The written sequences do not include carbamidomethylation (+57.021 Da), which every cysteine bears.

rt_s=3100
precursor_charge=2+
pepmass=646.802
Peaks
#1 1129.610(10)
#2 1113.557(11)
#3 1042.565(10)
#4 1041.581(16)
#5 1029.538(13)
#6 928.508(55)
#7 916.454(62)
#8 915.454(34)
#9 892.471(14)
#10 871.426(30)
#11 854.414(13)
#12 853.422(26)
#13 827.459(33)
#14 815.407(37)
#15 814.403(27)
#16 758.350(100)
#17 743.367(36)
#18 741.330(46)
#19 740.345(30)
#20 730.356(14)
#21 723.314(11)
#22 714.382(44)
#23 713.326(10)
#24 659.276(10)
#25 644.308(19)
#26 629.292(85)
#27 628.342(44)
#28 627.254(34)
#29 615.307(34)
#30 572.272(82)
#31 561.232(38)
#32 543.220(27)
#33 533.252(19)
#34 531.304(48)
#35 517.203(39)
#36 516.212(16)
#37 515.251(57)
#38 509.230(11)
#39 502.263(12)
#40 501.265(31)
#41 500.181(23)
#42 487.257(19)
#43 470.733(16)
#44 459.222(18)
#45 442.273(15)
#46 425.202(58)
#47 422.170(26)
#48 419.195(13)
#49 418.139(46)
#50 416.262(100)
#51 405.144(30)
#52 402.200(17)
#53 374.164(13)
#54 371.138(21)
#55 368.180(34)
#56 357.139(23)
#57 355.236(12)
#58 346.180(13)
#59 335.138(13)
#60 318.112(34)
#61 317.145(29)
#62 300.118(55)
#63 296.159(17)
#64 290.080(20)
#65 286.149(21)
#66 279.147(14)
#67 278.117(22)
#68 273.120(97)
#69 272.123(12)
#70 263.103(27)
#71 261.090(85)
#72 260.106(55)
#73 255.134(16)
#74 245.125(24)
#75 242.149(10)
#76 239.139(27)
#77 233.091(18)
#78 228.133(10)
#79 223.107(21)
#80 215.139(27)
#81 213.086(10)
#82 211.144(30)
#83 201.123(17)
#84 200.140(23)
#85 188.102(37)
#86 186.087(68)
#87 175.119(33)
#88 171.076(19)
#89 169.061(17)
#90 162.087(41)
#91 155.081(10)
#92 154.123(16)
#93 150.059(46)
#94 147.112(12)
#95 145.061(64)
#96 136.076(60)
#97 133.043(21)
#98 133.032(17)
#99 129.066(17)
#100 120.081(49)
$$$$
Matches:
* QVCEQLISGQM | 0.99
Modifications: only the fixed ones
Molecular formula: C52H89N15O19S2
Explained intensity: 29%
Bonds covered: 7 of 10
Protein match: Collagen alpha-1(XII) chain (Col12a1, P70560)
Residues: 109-119
Measured neutral mass: 1291.589 Da
Specificity: one end was not made by the enzyme
Order taken from the database: Q1-V2, C3-E4, Q5-L6
Peak annotations:
- 150.059: y1 +M
- 278.117: y2 +Q
- 335.138: y3 +G
- 422.170: y4 +S
- 228.133: b2 +QV
- 517.203: b4 +CE
- 758.350: b6 +QL
- 871.426: b7 +I
- 260.106: y2-18
- 261.090: y2-17
- 318.112: y3-17
- 405.144: y4-17
- 371.138: b3-17
- 500.181: b4-17
- 627.254: b5-18
- 740.345: b6-18
- 741.330: b6-17
- 853.422: b7-18
- 854.414: b7-17
- 200.140: a2
- 730.356: a6
- 273.120: SGQ internal
- 355.236: QLI internal
- 418.139: CEQ internal
- 133.043: immonium C(cam)

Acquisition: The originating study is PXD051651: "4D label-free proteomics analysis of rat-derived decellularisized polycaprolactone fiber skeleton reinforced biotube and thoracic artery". The sample under study is from Rattus norvegicus. Cleavage enzyme: trypsin. The measurements used Orbitrap Fusion as the mass spectrometer and HCD for fragmentation.